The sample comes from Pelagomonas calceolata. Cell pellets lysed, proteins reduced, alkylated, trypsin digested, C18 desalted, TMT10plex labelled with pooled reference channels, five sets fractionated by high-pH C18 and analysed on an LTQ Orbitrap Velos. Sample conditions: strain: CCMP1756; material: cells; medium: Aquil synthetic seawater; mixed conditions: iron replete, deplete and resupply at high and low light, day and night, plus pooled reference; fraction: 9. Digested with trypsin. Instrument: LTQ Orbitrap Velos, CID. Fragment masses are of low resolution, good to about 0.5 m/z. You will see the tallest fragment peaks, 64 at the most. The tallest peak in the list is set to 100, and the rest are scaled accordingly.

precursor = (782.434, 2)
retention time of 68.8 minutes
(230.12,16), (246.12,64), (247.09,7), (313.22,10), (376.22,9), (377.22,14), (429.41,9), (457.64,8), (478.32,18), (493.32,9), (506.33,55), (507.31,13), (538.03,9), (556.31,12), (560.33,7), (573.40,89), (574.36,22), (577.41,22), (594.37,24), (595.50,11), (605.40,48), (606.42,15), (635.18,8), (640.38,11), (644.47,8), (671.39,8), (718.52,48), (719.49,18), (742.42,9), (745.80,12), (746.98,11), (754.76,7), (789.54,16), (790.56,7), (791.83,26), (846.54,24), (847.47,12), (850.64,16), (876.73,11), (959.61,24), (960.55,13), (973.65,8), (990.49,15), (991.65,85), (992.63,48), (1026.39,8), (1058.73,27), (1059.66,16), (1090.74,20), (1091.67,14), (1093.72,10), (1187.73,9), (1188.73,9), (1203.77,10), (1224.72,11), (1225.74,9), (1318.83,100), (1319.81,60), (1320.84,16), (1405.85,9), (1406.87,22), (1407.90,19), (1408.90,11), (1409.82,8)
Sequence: (tmt)-FEVLASDVLDAR [0.99]
Molecular formula: C67[13C]4H115N16[15N]O22 | Bond coverage: 10 of 11 | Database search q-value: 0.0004 | Taxon: Pelagomonas calceolata | Measured neutral mass: 1562.853 Da | Stretches of unproven order: A11-R12
Fragment ions: y2 = 246.12 | y5 = 573.40 | y8 = 846.54 | y9 = 959.61 | y10 = 1058.73 | y11 = 1187.73 | y11++ = 594.37 | b1 = 377.22 | b2 = 506.33 | b3 = 605.40 | b4 = 718.52 | b5 = 789.54 | b6 = 876.73 | b7 = 991.65 | b8 = 1090.74 | b9 = 1203.77 | b10 = 1318.83 | y5-NH3 = 556.31 | y6-NH3 = 671.39 | b7-H2O = 973.65 | a2 = 478.32 | a3 = 577.41 | b2 13C = 507.31 | y5 13C = 574.36 | b3 13C = 606.42 | b4 13C = 719.49 | b5 13C = 790.56 | y8 13C = 847.47 | y9 13C = 960.55 | b7 13C = 992.63 | y10 13C = 1059.66 | b8 13C = 1091.67 | b10 13C = 1319.81